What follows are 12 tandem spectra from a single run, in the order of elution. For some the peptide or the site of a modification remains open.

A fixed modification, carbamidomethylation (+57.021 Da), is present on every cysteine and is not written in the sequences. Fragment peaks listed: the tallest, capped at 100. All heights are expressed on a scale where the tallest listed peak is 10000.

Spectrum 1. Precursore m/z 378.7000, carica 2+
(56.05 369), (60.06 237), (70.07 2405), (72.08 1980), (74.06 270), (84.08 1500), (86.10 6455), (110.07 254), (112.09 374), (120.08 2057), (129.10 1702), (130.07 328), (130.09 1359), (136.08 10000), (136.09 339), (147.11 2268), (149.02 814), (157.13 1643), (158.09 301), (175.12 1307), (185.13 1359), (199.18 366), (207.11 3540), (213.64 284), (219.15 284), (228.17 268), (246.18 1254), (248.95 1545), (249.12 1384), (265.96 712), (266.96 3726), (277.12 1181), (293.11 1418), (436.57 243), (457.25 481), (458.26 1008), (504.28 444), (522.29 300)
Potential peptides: unknown

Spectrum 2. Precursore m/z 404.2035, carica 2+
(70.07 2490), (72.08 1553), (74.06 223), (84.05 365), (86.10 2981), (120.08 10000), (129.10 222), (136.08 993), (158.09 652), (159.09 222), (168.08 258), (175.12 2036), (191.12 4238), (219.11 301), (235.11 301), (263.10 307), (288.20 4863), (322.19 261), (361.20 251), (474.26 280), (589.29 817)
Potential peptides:
- AFDADLR | 60%
Fragment ions: immonium F (120.08); y2 (288.20); a2 (191.12); immonium L/I (86.10); y1 (175.12); y5 (589.29); y1-NH3 (158.09); int FD (263.10); int FD-CO (235.11); b2 (219.11); y4 (474.26)

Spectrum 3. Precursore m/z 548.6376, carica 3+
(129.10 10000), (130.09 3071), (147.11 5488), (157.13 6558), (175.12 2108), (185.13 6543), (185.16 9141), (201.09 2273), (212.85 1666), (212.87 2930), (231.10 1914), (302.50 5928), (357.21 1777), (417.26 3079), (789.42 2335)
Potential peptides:
- LAELTEVVEKDKGGR | 85%
Formula: C70H122N20O25; Precursor mass error: +1.2 ppm
Fragment ions: a2 (157.13); b2 (185.13); y4 (417.26); y7 (789.42); y1 (175.12); int VEK (357.21)

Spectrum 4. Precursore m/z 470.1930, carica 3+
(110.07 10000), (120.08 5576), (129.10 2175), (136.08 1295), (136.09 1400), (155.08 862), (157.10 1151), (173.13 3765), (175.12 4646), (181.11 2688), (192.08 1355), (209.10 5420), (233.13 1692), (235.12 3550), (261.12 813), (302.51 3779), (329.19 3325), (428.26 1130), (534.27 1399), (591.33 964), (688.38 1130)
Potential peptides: no confident match

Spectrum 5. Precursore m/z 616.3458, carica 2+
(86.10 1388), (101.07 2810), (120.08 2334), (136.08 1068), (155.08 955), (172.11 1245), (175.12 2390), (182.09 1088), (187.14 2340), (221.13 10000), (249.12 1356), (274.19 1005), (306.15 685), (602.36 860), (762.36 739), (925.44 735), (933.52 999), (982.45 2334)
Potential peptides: no confident match

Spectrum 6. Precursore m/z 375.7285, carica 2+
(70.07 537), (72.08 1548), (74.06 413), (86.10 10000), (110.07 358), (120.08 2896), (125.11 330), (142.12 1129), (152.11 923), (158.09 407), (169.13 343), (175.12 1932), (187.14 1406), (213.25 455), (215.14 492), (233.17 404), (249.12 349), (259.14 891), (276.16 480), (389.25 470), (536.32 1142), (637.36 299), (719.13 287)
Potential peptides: not identified

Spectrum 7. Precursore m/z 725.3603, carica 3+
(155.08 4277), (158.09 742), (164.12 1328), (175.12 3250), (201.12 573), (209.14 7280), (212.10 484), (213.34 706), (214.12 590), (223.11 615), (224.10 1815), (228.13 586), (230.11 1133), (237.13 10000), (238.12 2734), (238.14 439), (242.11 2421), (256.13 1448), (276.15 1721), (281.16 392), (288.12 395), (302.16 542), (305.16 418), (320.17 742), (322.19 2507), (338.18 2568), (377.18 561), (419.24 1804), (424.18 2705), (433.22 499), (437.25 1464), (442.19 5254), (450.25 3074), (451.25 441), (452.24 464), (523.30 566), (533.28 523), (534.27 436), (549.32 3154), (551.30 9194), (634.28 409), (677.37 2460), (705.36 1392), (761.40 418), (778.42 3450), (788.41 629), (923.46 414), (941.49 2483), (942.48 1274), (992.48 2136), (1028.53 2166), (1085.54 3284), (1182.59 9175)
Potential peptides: not identified

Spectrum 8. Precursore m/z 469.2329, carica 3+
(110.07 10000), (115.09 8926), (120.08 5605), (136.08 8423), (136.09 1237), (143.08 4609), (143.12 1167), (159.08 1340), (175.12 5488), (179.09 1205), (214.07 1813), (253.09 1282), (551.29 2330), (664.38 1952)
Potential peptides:
- AAEFAHDLAAYAR | 80%
Fragment ions: immonium H (110.07); a2 (115.09); immonium Y (136.08); immonium F (120.08); y1 (175.12); b2 (143.08); y5 (551.29); y6 (664.38); int HD (253.09)

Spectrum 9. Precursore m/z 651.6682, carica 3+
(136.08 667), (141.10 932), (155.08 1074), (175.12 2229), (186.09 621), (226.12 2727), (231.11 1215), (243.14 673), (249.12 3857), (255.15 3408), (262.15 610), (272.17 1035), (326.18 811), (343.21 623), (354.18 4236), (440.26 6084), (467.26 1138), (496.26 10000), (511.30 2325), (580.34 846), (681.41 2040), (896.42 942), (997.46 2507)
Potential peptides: no peptide assigned

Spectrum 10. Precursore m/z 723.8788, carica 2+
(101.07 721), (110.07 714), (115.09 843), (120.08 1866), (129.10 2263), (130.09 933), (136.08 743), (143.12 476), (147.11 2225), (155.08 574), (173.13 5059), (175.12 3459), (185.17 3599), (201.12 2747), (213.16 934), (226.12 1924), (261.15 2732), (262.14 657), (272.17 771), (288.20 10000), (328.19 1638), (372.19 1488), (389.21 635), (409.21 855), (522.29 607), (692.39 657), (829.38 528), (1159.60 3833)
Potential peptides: unassigned

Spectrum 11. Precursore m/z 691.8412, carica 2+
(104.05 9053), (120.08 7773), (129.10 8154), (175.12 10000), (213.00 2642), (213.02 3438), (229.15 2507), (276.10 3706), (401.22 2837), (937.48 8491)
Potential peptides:
- SGMAVFFIEPER | 75%
Fragment ions: y1 (175.12); immonium M (104.05); y7 (937.48); immonium F (120.08); b3 (276.10); y3 (401.22)

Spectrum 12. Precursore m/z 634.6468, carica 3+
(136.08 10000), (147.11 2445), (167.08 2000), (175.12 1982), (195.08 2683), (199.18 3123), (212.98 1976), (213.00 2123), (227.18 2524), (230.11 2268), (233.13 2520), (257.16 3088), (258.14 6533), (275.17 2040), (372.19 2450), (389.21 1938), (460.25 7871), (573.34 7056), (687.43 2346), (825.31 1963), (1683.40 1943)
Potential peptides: unknown

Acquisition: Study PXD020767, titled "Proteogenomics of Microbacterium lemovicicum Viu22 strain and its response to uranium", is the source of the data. The analysed material came from Microbacterium sp. LEw-1055. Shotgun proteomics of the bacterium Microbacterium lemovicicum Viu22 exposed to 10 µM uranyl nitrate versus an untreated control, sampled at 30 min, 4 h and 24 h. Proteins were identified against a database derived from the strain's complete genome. Experimental condition: strain: Viu22. Proteolysis was carried out with trypsin. MS/MS acquired on Q Exactive HF.